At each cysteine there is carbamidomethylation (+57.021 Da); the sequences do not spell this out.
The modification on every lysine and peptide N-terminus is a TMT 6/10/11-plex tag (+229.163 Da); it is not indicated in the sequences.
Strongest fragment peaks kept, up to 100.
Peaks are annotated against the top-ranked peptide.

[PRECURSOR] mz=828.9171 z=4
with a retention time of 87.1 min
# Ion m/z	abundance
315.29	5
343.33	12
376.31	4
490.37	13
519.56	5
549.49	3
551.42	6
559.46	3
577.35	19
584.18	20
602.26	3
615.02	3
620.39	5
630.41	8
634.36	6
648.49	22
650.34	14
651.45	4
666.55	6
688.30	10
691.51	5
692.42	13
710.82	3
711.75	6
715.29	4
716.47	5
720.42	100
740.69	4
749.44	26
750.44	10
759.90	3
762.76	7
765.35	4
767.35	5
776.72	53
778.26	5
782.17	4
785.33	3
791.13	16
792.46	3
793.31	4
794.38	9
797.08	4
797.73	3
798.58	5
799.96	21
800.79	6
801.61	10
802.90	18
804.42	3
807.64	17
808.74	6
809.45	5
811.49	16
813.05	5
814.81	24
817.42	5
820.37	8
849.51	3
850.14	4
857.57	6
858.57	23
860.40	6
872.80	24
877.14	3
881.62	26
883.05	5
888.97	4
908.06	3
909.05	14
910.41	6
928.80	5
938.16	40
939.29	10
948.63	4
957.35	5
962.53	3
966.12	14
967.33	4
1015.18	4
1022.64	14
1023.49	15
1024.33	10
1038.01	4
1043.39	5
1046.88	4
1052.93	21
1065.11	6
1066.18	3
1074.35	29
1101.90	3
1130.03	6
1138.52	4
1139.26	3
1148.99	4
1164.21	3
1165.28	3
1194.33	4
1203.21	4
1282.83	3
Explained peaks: y1 (376.31), y4 (715.29), y11²⁺ (776.72), y14²⁺ (966.12), y15²⁺ (1023.49), y16²⁺ (1074.35), b3 (551.42), b4 (650.34), b5 (749.44), b8²⁺ (584.18), b12²⁺ (799.96), b13²⁺ (881.62), b14²⁺ (938.16), b4+i (651.45), b5+i (750.44)
Proposed peptide: HAIVVCQETDDTYIPLNHM[+15.9949]DPNQK, probability 99%
Modified residues: oxidation on M19
Precursor error: +2.2 ppm
Share of listed intensity explained: 29%
Cleavages seen: 11 of 23
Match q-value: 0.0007
From protein: 2-oxoadipate dehydrogenase complex component E1 (DHTKD1, Q96HY7)
Taxon: Homo sapiens
Measured neutral mass: 3311.639 Da

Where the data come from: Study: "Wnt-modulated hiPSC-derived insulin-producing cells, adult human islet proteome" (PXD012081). Sampled organism(s): Homo sapiens. Proteolysis was carried out with trypsin. The mass spectrometer used was Orbitrap Fusion, with CID as the fragmentation method. Fragments were measured at unit resolution, so match them within 0.5 m/z.